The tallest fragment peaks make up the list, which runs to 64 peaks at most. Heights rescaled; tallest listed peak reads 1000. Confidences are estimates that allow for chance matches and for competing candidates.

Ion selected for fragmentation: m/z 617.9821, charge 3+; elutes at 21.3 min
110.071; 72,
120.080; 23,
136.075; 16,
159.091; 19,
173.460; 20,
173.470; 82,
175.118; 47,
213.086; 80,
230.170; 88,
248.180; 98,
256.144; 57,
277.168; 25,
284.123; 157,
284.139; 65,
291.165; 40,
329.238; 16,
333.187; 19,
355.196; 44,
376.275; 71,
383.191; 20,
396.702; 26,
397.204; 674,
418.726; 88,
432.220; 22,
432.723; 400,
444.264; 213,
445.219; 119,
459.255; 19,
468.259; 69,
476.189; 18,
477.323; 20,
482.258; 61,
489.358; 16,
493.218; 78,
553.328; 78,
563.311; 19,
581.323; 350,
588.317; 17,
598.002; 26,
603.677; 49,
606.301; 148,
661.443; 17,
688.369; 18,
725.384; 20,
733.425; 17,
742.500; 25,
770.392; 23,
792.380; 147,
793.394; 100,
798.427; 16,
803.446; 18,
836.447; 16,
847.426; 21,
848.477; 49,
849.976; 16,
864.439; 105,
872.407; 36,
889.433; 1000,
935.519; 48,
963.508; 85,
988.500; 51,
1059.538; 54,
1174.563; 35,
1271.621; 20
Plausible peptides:
- (+229.16)-VDHPDAVPWIC(+57.02)GTR, 99%
Precursor mass error: -3.0 ppm; Share of listed intensity explained: 80%; Bonds covered: 12 of 13; Protein match: DUF833 domain-containing protein (CTHT_0044750, G0S968); Protein positions: 179-192; Protein's organism: Chaetomium thermophilum; Observed mass: 1850.924 Da; Residues whose order the peaks leave open: G12-T13
Fragment annotation:
imm(H): 110.071
imm(W): 159.091
y(1): 175.118
internal PD: 213.086
cleaved tag: 230.170
internal PW-CO: 256.144
internal PDA: 284.123
internal PW: 284.139
b(3)++: 291.165
b(1): 329.238
y(3): 333.187
internal PDAV: 383.191
b(5)++: 397.204
b(6)++: 432.723
b(2): 444.264
y(7)++: 445.219
y(4)-NH3: 476.189
b(7)++: 482.258
y(4): 493.218
a(3): 553.328
b(3)-H2O: 563.311
b(3): 581.323
y(5): 606.301
y(6): 792.380
a(6): 836.447
b(6): 864.439
y(7)-NH3: 872.407
y(7): 889.433
a(7): 935.519
b(7): 963.508
y(8): 988.500
y(9): 1059.538
y(10): 1174.563
y(11): 1271.621

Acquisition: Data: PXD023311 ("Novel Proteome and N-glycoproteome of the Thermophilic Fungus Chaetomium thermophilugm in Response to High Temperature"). Species: Thermochaetoides thermophila. Recorded for this sample: strain: CGMCC 3.17990; material: mycelium; medium: CCM medium; time: 3 days growth; temperature: 30, 50 and 55 °C mixed in one TMT set; fraction: 2. Proteins were cut into peptides with trypsin. These are HCD spectra acquired on Q Exactive Plus.